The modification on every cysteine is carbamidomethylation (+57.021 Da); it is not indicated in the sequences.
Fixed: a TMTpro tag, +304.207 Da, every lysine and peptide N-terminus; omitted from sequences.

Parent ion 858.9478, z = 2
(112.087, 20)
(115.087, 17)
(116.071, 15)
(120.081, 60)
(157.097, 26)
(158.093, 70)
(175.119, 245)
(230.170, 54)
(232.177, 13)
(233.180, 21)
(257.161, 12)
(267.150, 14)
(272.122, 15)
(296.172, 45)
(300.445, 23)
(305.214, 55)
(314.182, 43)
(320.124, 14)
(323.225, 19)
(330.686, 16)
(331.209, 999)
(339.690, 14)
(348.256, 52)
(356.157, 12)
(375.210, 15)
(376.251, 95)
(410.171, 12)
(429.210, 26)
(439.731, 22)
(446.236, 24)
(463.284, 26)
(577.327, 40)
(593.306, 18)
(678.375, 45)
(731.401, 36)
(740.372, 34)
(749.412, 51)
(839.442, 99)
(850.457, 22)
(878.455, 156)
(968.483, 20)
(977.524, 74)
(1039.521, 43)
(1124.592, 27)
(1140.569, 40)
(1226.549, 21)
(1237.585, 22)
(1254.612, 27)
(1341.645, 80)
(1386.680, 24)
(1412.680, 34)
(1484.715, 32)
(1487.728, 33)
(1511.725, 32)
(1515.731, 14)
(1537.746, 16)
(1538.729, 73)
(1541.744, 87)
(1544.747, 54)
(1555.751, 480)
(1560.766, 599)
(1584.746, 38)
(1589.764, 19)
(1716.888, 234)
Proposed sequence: ASNTAEVFFDGVR
Conf.: 99%
Molecular formula: C70[13C]7H118N18[15N]2O24; Explained intensity: 61%; Bond coverage: 11 of 12; Source protein: Very long-chain specific acyl-CoA dehydrogenase, mitochondrial (ACADVL, P49748); Observed mass: 1715.881 Da; Residues the ladder does not order: G11-V12
Fragment assignments: 112.087 -> imm. R-NH3 | 120.081 -> imm. F | 157.097 -> int. GV | 158.093 -> y1-NH3 | 175.119 -> y1 | 257.161 -> y2-NH3 | 272.122 -> int. DGV | 305.214 -> tag ion | 314.182 -> y3-NH3 | 320.124 -> int. FDG | 331.209 -> y3 | 348.256 -> a1 | 376.251 -> b1 | 410.171 -> int. FFD | 429.210 -> y4-NH3 | 446.236 -> y4 | 463.284 -> b2 | 577.327 -> b3 | 593.306 -> y5 | 678.375 -> b4 | 731.401 -> b5-H2O | 740.372 -> y6 | 749.412 -> b5 | 839.442 -> y7 | 850.457 -> a6 | 878.455 -> b6 | 968.483 -> y8 | 977.524 -> b7 | 1039.521 -> y9 | 1124.592 -> b8 | 1140.569 -> y10 | 1237.585 -> y11-NH3 | 1254.612 -> y11 | 1341.645 -> y12 | 1386.680 -> b10 | 1716.888 -> p

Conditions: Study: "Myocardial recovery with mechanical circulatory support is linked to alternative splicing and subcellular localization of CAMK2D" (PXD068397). The origin of the sample is Homo sapiens. Proteins were digested with trypsin. Run on Q Exactive HF-X. Note that fragments of known charge are reported as if singly charged.